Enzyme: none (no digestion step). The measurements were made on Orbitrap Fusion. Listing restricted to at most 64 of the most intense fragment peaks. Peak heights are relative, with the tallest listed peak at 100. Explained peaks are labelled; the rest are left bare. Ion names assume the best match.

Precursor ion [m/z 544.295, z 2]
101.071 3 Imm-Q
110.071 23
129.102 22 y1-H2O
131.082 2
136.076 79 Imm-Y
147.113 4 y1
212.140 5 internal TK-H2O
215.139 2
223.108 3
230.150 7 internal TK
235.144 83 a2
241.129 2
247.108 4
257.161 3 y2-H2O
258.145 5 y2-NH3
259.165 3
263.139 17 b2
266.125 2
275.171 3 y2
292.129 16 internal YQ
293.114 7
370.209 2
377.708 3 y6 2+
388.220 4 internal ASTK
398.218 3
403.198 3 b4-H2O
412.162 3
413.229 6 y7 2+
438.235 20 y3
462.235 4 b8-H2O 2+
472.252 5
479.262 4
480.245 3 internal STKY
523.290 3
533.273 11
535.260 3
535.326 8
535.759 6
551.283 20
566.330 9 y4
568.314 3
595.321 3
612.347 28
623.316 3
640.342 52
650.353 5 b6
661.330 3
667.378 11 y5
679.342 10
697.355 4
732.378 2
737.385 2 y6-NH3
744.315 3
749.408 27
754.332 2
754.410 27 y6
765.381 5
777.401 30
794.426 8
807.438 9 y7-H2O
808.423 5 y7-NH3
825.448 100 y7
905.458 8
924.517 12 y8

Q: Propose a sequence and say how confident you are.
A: YVASTKYQK
Posterior probability: 0.99
Likely co-fragmented peptide: REVSPAHQY (2+), giving b4 472.252, b6 640.342, b7 777.401, b8 905.458